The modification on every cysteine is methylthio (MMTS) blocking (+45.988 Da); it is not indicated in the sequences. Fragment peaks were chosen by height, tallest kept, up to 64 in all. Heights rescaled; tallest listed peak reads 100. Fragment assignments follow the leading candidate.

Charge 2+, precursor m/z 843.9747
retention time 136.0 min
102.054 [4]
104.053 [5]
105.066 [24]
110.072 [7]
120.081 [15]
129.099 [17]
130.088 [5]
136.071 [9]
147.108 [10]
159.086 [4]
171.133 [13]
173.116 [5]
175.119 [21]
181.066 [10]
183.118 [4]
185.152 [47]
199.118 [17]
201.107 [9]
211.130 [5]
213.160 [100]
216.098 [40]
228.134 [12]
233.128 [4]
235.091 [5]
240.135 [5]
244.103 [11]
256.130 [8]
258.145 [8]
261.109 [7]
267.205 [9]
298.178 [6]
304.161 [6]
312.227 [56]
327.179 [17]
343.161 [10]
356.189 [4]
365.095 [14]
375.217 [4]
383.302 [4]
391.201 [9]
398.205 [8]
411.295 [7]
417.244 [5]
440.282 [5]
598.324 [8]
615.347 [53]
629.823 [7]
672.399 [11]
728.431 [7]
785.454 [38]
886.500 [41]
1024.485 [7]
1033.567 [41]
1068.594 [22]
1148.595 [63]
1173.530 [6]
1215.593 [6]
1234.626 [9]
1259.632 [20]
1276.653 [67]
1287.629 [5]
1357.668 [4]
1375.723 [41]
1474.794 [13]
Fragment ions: 175.119 -> y1 +R, 304.161 -> y2 +E, 417.244 -> y3 +L, 615.347 -> y5 +PT, 728.431 -> y6 +L, 785.454 -> y7 +G, 886.500 -> y8 +T, 1033.567 -> y9 +F, 1148.595 -> y10 +D, 1276.653 -> y11 +Q, 1375.723 -> y12 +V, 1474.794 -> y13 +V, 213.160 -> b2 +VL, 312.227 -> b3 +V, 411.295 -> b4 +V, 598.324 -> y5-NH3, 1259.632 -> y11-NH3, 629.823 -> y11-H2O++, 383.302 -> a4, 228.134 -> int. VQ, 343.161 -> int. VQD, 102.054 -> E immonium, 120.081 -> F immonium
Best hit: VLVVQDFTGLPTLER
Confidence: very high
Not ruled out: nothing close
Mods: none; Theoretical neutral mass: 1685.9352 Da; Precursor mass error: -0.2 ppm; Explained intensity: 60%; Bonds covered: 12 of 14; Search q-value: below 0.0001; Source protein: Collagen alpha-3(VI) chain (COL6A3, P15989); Organism: Gallus gallus; Order taken from the database: V1-L2, P11-T12

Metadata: The specimen is from Gallus gallus. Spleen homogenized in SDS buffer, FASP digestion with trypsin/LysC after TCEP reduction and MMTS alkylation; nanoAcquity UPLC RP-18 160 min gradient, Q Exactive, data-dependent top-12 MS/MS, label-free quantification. Enzyme used for proteolysis: trypsin. Data were collected on Q Exactive.